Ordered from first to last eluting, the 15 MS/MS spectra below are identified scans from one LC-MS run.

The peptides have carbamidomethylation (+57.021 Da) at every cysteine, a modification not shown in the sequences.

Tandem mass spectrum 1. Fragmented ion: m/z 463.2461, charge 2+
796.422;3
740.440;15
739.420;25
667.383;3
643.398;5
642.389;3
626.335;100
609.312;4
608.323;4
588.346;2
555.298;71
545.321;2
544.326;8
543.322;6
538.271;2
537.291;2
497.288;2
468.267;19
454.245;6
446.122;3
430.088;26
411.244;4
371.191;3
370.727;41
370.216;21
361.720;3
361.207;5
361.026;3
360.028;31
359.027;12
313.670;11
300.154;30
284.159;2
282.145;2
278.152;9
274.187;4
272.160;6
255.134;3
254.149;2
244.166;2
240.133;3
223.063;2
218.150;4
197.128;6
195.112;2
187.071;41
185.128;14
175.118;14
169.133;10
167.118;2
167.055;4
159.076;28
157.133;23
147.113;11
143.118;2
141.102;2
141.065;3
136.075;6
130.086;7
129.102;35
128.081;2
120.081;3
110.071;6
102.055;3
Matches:
1. DALASGHVR, probability 99%
Intensity explained: 61% | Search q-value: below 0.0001
Identified fragments: H immonium = 110.071 | int. AL-CO = 157.133 | a2 = 159.076 | y1 = 175.118 | int. AL = 185.128 | b2 = 187.071 | a3 = 272.160 | y2 = 274.187 | y5(2+) = 278.152 | b3-H2O = 282.145 | b3 = 300.154 | y6(2+) = 313.670 | y7-H2O(2+) = 361.207 | y7(2+) = 370.216 | b4 = 371.191 | y3 = 411.244 | y4 = 468.267 | y5-H2O = 537.291 | y5-NH3 = 538.271 | y5 = 555.298 | y6-H2O = 608.323 | y6-NH3 = 609.312 | y6 = 626.335 | y7 = 739.420

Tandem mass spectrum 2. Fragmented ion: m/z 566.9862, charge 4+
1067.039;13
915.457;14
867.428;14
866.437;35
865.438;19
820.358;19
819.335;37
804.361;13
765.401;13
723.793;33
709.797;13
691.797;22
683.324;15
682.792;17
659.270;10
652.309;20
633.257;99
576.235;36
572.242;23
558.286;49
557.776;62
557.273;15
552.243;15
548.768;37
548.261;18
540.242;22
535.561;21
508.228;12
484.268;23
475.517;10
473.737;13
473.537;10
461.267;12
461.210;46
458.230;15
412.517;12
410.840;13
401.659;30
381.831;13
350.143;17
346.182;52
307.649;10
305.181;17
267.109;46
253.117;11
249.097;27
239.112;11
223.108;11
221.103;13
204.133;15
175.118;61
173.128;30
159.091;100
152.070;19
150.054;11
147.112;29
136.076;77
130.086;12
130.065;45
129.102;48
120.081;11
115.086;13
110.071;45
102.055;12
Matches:
1. GRGETM(ox)KDDHSSEWGDDGNR, probability 90%
Intensity explained: 37% | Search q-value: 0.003
Identified fragments: E immonium = 102.055 | H immonium = 110.071 | W immonium = 159.091 | y1 = 175.118 | y3 = 346.182 | b10(3+) = 381.831 | y7-NH3(2+) = 401.659 | b11(3+) = 410.840 | y4 = 461.210 | b10(2+) = 572.242 | y5 = 576.235 | y6 = 633.257 | b12(2+) = 659.270 | b13(2+) = 723.793 | y7 = 819.335

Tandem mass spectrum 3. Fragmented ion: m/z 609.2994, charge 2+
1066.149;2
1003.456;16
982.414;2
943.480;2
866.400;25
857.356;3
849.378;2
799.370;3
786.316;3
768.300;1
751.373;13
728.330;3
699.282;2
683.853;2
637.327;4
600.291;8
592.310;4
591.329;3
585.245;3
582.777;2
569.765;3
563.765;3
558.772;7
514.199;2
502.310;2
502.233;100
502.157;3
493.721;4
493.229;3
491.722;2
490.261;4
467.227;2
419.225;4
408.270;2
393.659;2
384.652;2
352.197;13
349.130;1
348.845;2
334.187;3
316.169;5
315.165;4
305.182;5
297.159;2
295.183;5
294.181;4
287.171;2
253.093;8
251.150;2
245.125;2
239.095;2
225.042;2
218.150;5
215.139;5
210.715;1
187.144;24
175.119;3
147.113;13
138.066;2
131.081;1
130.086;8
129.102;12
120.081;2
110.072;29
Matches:
1. TLHDNFANSAK, probability 99%
Intensity explained: 80% | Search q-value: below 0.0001
Identified fragments: H immonium = 110.072 | F immonium = 120.081 | y1-H2O = 129.102 | y1-NH3 = 130.086 | y1 = 147.113 | a2 = 187.144 | b2 = 215.139 | y2 = 218.150 | int. LH = 251.150 | int. HD = 253.093 | y3-H2O = 287.171 | y3 = 305.182 | b3-H2O = 334.187 | b3 = 352.197 | y4 = 419.225 | b4 = 467.227 | y5 = 490.261 | b9-H2O(2+) = 491.722 | y9-H2O(2+) = 493.229 | y9-NH3(2+) = 493.721 | y9(2+) = 502.233 | y10(2+) = 558.772 | prec-H2O(2+) = 600.291 | y6 = 637.327 | b6 = 728.330 | y7 = 751.373 | b7 = 799.370 | y8-NH3 = 849.378 | y8 = 866.400 | y9 = 1003.456

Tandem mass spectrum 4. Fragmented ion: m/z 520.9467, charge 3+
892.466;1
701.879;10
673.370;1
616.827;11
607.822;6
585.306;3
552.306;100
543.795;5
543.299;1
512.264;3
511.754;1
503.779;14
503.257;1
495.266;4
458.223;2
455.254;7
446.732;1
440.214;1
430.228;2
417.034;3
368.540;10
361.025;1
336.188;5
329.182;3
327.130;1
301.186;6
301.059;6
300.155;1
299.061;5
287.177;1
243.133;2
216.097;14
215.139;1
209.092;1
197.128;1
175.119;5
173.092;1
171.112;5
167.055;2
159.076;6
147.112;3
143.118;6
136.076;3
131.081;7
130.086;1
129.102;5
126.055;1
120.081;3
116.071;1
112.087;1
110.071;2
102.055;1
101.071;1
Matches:
1. SAGLEPPPARPGAAGGR, probability 99%
Intensity explained: 77% | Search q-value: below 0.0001
Identified fragments: E immonium = 102.055 | R-NH3 immonium = 112.087 | a2 = 131.081 | int. GL-CO = 143.118 | b2 = 159.076 | int. GL = 171.112 | y1 = 175.119 | int. LE-CO = 215.139 | b3 = 216.097 | int. LE = 243.133 | int. GLE = 300.155 | a4 = 301.186 | b4 = 329.182 | a5 = 430.228 | b5-H2O = 440.214 | y10(2+) = 455.254 | b5 = 458.223 | y11-NH3(2+) = 495.266 | y11(2+) = 503.779 | y12-NH3(2+) = 543.795 | y12(2+) = 552.306 | y7 = 585.306 | y13-H2O(2+) = 607.822 | y13(2+) = 616.827 | y14(2+) = 673.370 | y15(2+) = 701.879 | y10-NH3 = 892.466

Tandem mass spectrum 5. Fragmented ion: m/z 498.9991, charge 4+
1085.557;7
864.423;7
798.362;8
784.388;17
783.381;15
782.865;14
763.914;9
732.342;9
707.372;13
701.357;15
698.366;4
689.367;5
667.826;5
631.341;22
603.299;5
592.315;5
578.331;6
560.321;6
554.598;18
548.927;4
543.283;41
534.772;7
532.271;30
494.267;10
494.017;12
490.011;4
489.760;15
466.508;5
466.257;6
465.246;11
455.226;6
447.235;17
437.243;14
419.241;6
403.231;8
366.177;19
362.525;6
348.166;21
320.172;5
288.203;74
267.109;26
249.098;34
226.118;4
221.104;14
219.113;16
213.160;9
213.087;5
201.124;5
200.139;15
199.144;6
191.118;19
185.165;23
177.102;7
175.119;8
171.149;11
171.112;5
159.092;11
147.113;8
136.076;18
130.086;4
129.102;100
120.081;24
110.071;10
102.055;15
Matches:
1. AFLPTEESEQSDKRPMK, probability 90%
Intensity explained: 26% | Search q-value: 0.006
Identified fragments: E immonium = 102.055 | F immonium = 120.081 | y1-H2O = 129.102 | y1-NH3 = 130.086 | y1 = 147.113 | a2 = 191.118 | b2 = 219.113 | y14(3+) = 554.598 | y10(2+) = 603.299 | y11(2+) = 667.826 | y12(2+) = 732.342 | y13(2+) = 782.865
Likely interfering peptide: EHVVIEAKPDNKVEDLR (4+), giving y1 = 175.119 | b2 = 267.109 | y2 = 288.203 | b3 = 366.177 | y3 = 403.231 | b4 = 465.246 | y4 = 532.271 | b5 = 578.331 | y5 = 631.341 | b6 = 707.372 | y9 = 1085.557

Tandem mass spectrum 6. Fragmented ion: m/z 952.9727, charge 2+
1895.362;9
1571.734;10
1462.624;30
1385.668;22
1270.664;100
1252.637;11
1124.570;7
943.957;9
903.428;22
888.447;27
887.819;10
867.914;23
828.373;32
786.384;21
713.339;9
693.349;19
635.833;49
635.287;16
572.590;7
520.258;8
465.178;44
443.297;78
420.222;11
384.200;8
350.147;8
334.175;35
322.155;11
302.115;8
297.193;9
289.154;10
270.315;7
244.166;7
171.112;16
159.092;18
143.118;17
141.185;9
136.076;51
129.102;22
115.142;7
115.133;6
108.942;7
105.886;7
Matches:
1. AVYWDPETQKEDPAKK, probability 90%
Intensity explained: 75% | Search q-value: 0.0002
Identified fragments: y1-H2O = 129.102 | Y immonium = 136.076 | a2 = 143.118 | W immonium = 159.092 | b2 = 171.112 | int. PAK = 297.193 | int. WD = 302.115 | int. YW-CO = 322.155 | b3 = 334.175 | int. YW = 350.147 | y4 = 443.297 | int. YWD = 465.178 | b4 = 520.258 | b5 = 635.287 | y11(2+) = 635.833 | y12(2+) = 693.349 | y13(2+) = 786.384 | y14(2+) = 867.914 | prec-H2O(2+) = 943.957 | y11-H2O = 1252.637 | y11 = 1270.664 | y12 = 1385.668 | b12 = 1462.624

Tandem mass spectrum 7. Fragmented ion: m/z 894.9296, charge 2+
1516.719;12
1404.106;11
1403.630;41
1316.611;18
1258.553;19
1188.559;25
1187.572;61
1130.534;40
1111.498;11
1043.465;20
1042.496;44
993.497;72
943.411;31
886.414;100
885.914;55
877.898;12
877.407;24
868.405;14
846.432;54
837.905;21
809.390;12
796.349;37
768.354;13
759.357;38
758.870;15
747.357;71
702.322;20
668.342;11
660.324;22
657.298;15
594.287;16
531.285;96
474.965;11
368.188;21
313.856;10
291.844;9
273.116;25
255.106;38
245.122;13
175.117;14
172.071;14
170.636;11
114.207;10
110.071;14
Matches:
1. NGTLSEGHFVSEPTTGR, probability 99%
Intensity explained: 82% | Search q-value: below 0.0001
Identified fragments: H immonium = 110.071 | b2 = 172.071 | y1 = 175.117 | a3 = 245.122 | b3-H2O = 255.106 | b3 = 273.116 | b4-H2O = 368.188 | y5 = 531.285 | y11(2+) = 594.287 | y6 = 660.324 | y13(2+) = 702.322 | y7 = 747.357 | y14(2+) = 758.870 | a8 = 768.354 | b8 = 796.349 | y15(2+) = 809.390 | y16(2+) = 837.905 | y8 = 846.432 | prec-H2O(2+) = 885.914 | prec-NH3(2+) = 886.414 | b9 = 943.411 | y9 = 993.497 | b10 = 1042.496 | b11-H2O = 1111.498 | y10 = 1130.534 | y11 = 1187.572 | b12 = 1258.553 | y12 = 1316.611 | y13 = 1403.630 | y14 = 1516.719

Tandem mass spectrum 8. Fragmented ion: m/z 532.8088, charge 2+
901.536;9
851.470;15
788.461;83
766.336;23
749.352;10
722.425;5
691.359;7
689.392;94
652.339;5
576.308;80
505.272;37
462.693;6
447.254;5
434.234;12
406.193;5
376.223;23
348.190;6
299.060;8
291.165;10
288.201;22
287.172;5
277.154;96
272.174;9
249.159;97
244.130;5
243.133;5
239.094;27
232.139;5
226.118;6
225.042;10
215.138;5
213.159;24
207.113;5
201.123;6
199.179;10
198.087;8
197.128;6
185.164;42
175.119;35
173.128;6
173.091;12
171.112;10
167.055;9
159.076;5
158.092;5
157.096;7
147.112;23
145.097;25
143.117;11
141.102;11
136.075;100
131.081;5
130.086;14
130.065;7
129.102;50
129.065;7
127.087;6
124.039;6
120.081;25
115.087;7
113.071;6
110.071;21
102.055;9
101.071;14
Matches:
1. YLVLAATASR, probability 99%
Intensity explained: 63% | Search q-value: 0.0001
Identified fragments: int. AS-CO = 131.081 | Y immonium = 136.075 | int. AT-CO = 145.097 | y1-NH3 = 158.092 | int. AS = 159.076 | int. AT = 173.091 | y1 = 175.119 | int. LV-CO = 185.164 | int. LV = 213.159 | int. AAT-H2O = 226.118 | int. AAT = 244.130 | a2 = 249.159 | b2 = 277.154 | b3 = 376.223 | y4 = 434.234 | y5 = 505.272 | y6 = 576.308 | y7 = 689.392 | y8 = 788.461 | y9 = 901.536

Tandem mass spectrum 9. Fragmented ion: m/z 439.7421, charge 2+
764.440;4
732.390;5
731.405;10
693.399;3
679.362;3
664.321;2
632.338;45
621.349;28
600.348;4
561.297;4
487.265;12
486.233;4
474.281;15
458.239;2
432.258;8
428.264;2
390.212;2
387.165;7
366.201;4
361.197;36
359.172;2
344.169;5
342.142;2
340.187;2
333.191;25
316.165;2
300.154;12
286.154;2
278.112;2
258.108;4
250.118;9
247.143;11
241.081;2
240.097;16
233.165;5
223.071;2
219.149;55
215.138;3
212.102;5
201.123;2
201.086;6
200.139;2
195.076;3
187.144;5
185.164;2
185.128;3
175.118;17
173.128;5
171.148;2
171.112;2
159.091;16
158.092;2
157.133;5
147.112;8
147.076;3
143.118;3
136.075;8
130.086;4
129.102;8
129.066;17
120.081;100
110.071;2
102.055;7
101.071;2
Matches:
1. FVAEVWK, probability 99%
Intensity explained: 56% | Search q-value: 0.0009
Identified fragments: E immonium = 102.055 | F immonium = 120.081 | y1-H2O = 129.102 | y1-NH3 = 130.086 | int. VA-CO = 143.118 | y1 = 147.112 | W immonium = 159.091 | int. VA = 171.112 | int. AE = 201.086 | a2 = 219.149 | b2 = 247.143 | int. VW = 286.154 | int. VAE = 300.154 | y2-NH3 = 316.165 | y2 = 333.191 | y3 = 432.258 | int. AEVW = 486.233 | y4 = 561.297 | y5 = 632.338 | y6 = 731.405

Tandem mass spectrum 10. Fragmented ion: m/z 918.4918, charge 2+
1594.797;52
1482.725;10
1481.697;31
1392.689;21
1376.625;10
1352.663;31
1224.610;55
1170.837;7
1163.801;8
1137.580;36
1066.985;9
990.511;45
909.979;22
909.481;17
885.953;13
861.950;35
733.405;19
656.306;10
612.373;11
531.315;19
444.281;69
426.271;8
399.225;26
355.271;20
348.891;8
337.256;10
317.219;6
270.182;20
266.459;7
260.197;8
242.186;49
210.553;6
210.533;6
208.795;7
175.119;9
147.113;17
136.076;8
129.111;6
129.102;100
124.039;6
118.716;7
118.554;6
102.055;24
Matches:
1. IKLEQSFAGETTSPSIK, probability 99%
Intensity explained: 78% | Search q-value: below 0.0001
Identified fragments: E immonium = 102.055 | y1-H2O = 129.102 | y1 = 147.113 | b2 = 242.186 | y2 = 260.197 | b3-H2O = 337.256 | b3 = 355.271 | y4-H2O = 426.271 | y4 = 444.281 | y5 = 531.315 | b5 = 612.373 | y7 = 733.405 | y16(2+) = 861.950 | prec-H2O(2+) = 909.481 | prec-NH3(2+) = 909.979 | y10 = 990.511 | y11 = 1137.580 | y12 = 1224.610 | y13 = 1352.663 | b13 = 1392.689 | y14 = 1481.697 | y15 = 1594.797

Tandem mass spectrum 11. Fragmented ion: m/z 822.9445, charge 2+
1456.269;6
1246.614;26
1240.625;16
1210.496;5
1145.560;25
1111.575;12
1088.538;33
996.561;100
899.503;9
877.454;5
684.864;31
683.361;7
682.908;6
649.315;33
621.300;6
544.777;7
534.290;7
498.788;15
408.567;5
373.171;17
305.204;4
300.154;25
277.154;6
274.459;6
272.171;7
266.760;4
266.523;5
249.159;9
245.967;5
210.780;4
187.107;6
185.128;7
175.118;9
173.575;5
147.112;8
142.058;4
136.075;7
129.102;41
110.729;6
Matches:
1. LYKEDPPACAIVLR, probability 90%
Intensity explained: 51% | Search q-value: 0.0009
Identified fragments: Y immonium = 136.075 | y1 = 175.118 | a2 = 249.159 | b2 = 277.154 | int. KED = 373.171 | y9(2+) = 498.788 | b4 = 534.290 | b11-NH3(2+) = 621.300 | b5 = 649.315 | y12(2+) = 684.864 | y8 = 899.503 | y9 = 996.561 | y10 = 1111.575 | y11 = 1240.625
Likely interfering peptide: ALDVTGPGGSYVQGAPR (2+), giving b2 = 185.128 | y2 = 272.171 | b3 = 300.154 | y11 = 1088.538 | y12 = 1145.560 | y13 = 1246.614

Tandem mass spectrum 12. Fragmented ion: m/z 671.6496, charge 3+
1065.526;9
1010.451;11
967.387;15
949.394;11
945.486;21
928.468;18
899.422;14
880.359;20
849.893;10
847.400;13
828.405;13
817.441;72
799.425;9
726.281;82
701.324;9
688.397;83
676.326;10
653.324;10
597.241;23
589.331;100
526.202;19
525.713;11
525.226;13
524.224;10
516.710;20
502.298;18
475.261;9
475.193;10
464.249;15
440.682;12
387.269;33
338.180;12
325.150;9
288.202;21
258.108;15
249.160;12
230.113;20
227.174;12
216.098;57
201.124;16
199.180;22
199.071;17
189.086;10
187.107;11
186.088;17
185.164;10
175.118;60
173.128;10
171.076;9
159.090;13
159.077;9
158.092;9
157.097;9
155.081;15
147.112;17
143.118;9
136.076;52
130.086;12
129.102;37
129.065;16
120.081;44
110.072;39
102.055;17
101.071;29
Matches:
1. SDWHAEPGSTQEVSDVLR, probability 99%
Intensity explained: 59% | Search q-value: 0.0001
Identified fragments: Q immonium = 101.071 | E immonium = 102.055 | H immonium = 110.072 | int. PG = 155.081 | y1-NH3 = 158.092 | W immonium = 159.090 | int. ST-H2O = 171.076 | y1 = 175.118 | int. VS = 187.107 | int. ST = 189.086 | int. TQ = 230.113 | int. QE = 258.108 | y2 = 288.202 | y3 = 387.269 | b8(2+) = 440.682 | y8-H2O(2+) = 464.249 | b9-H2O(2+) = 475.193 | y4 = 502.298 | int. WHAE = 524.224 | b10-H2O(2+) = 525.713 | b4 = 526.202 | y5 = 589.331 | b5 = 597.241 | y6 = 688.397 | b6 = 726.281 | y7-H2O = 799.425 | y7 = 817.441 | b8 = 880.359 | y8-NH3 = 928.468 | b9 = 967.387

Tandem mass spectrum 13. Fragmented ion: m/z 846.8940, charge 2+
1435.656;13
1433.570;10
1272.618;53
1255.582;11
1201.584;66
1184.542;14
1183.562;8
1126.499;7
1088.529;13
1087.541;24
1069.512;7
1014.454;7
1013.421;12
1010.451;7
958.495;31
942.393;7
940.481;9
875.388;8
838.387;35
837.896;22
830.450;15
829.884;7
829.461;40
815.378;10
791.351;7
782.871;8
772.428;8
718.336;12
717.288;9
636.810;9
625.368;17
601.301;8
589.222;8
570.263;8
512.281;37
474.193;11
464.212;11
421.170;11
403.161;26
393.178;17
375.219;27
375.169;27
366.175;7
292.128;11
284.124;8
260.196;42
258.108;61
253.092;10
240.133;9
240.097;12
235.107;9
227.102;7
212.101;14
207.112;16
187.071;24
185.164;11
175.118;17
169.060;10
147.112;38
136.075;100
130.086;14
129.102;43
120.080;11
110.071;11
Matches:
1. EGAYANEEGFLHDLK, probability 99%
Intensity explained: 80% | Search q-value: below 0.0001
Identified fragments: H immonium = 110.071 | F immonium = 120.080 | y1-H2O = 129.102 | y1-NH3 = 130.086 | Y immonium = 136.075 | y1 = 147.112 | b2-H2O = 169.060 | b2 = 187.071 | int. AY-CO = 207.112 | int. AY = 235.107 | b3-H2O = 240.097 | int. HD = 253.092 | b3 = 258.108 | y2 = 260.196 | int. GAY = 292.128 | int. LHD = 366.175 | y3 = 375.219 | a4 = 393.178 | b4-H2O = 403.161 | b4 = 421.170 | b5-H2O = 474.193 | y4 = 512.281 | b6-NH3 = 589.222 | y10(2+) = 601.301 | y5 = 625.368 | y11(2+) = 636.810 | b13(2+) = 717.288 | y12(2+) = 718.336 | y6 = 772.428 | y7 = 829.461 | prec-H2O(2+) = 837.896 | prec-NH3(2+) = 838.387 | y8-H2O = 940.481 | y8 = 958.495 | y9-H2O = 1069.512 | y9 = 1087.541 | y10-H2O = 1183.562 | y10-NH3 = 1184.542 | y10 = 1201.584 | y11-NH3 = 1255.582 | y11 = 1272.618 | b13 = 1433.570

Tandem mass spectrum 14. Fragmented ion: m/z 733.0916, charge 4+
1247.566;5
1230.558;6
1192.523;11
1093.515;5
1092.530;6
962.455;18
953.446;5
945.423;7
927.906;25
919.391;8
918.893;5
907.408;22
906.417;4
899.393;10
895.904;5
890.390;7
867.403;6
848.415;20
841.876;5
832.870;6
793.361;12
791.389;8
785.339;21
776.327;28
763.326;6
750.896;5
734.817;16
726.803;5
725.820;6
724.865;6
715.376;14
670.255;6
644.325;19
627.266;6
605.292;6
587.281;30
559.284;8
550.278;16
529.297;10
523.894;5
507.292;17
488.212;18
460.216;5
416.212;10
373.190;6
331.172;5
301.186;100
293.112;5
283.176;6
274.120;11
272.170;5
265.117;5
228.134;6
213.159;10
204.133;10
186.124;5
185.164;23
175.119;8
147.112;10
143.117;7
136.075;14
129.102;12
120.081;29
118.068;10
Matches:
1. VLM(ox)DCVHSHASTNTLDGLNGFDLDPGK, probability 99%
Intensity explained: 61% | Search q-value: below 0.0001
Identified fragments: F immonium = 120.081 | y1-H2O = 129.102 | y1 = 147.112 | a2 = 185.164 | y2-H2O = 186.124 | y2 = 204.133 | b2 = 213.159 | int. LN = 228.134 | y3-H2O = 283.176 | y3 = 301.186 | y4 = 416.212 | b14(3+) = 523.894 | y5 = 529.297 | b11(2+) = 627.266 | y6 = 644.325 | b13(2+) = 734.817 | b14-H2O(2+) = 776.327 | b14(2+) = 785.339 | y7 = 791.389 | b15-H2O(2+) = 832.870 | b15(2+) = 841.876 | y8 = 848.415 | b16-H2O(2+) = 890.390 | b16(2+) = 899.393 | b17-H2O(2+) = 918.893 | b17-NH3(2+) = 919.391 | b17(2+) = 927.906 | y9-NH3 = 945.423 | y9 = 962.455 | b22-NH3(2+) = 1192.523 | y12-NH3 = 1230.558

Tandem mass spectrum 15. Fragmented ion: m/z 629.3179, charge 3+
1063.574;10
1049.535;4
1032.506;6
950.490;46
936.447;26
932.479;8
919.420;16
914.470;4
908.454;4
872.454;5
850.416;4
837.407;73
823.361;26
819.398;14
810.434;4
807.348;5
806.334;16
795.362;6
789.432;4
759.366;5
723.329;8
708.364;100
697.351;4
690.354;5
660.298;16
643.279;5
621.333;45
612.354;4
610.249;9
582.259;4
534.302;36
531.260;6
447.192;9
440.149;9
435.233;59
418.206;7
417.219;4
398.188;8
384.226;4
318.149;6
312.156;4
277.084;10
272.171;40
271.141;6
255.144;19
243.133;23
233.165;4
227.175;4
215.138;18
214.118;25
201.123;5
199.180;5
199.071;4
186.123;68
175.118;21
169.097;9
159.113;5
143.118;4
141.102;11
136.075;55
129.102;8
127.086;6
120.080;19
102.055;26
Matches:
1. NVGLM(ox)EYILESSVYPR, probability 99%
Intensity explained: 86% | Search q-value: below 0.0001
Identified fragments: E immonium = 102.055 | Y immonium = 136.075 | y1 = 175.118 | a2 = 186.123 | int. IL-CO = 199.180 | b2 = 214.118 | int. LE-CO = 215.138 | int. IL = 227.175 | int. LE = 243.133 | y2-NH3 = 255.144 | b3 = 271.141 | y2 = 272.171 | int. M(ox)E = 277.084 | int. GLM(ox) = 318.149 | b4 = 384.226 | y3-NH3 = 418.206 | y3 = 435.233 | int. M(ox)EY = 440.149 | int. GLM(ox)E = 447.192 | b5 = 531.260 | y4 = 534.302 | y5 = 621.333 | b6-NH3 = 643.279 | b6 = 660.298 | y6-H2O = 690.354 | y6 = 708.364 | b7-CH4SO = 759.366 | a7 = 795.362 | b7-NH3 = 806.334 | y7-H2O = 819.398 | b7 = 823.361 | y7 = 837.407 | b8-CH4SO = 872.454 | a8 = 908.454 | b8-NH3 = 919.420 | y8-H2O = 932.479 | b8 = 936.447 | y8 = 950.490 | b9-NH3 = 1032.506 | b9 = 1049.535 | y9 = 1063.574

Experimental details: Species sampled: Marchantia polymorpha. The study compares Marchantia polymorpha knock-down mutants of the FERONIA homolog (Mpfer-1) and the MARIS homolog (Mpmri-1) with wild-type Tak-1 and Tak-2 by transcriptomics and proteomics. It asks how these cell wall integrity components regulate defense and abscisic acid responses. Conditions of this sample: run type: fraction series; material: thallus with rhizoids; pooled conditions: Tak-1, Tak-2, Mpfer-1, Mpmri-1; extract: strong cation exchange fractionation; fraction: SCX fraction 8. Digestion protease: trypsin. Fragment spectra were generated by HCD and measured on Q Exactive Plus.